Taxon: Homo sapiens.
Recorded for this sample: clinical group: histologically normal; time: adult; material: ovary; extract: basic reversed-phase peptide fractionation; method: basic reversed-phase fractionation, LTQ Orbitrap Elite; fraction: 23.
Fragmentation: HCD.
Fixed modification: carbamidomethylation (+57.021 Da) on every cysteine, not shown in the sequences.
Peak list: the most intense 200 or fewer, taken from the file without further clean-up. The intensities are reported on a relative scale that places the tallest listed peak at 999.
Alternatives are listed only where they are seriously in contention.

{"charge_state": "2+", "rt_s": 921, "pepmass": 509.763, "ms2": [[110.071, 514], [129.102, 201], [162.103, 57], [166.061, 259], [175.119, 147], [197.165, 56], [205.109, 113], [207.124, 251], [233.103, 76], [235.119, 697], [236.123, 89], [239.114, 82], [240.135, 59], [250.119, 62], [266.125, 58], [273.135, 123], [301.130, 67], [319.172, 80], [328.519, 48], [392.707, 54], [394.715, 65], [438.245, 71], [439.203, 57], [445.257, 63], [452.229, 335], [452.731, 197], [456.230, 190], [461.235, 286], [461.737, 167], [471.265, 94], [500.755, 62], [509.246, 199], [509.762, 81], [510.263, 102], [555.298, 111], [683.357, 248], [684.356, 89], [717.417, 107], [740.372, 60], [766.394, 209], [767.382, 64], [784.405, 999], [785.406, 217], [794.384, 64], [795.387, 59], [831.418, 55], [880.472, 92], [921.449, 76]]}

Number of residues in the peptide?
It has 9 residues.

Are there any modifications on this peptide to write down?
The answer is no.

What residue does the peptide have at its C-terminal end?
R, that is, arginine.

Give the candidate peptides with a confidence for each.
1. PHTQVHGSR | 99%

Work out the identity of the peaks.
{"175.119": "y1", "319.172": "y3", "456.230": "y4", "555.298": "y5", "683.357": "y6", "784.405": "y7", "392.707": "y7++", "461.235": "y8++", "235.119": "b2", "439.203": "y4-NH3", "766.394": "y7-H2O", "767.382": "y7-NH3", "452.229": "y8-H2O++", "207.124": "a2", "500.755": "precursor-H2O++", "509.762": "precursor++", "239.114": "int HT", "110.071": "H immonium", "236.123": "b2 13C", "452.731": "y8-H2O++ 13C", "461.737": "y8++ 13C", "510.263": "precursor++ 13C", "684.356": "y6 13C", "785.406": "y7 13C"}

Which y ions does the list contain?
y1, y3, y4, y5, y6, y7 and y8.

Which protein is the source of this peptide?
Basement membrane-specific heparan sulfate proteoglycan core protein (HSPG2, P98160), residues 2093 to 2101.

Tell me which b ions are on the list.
b2.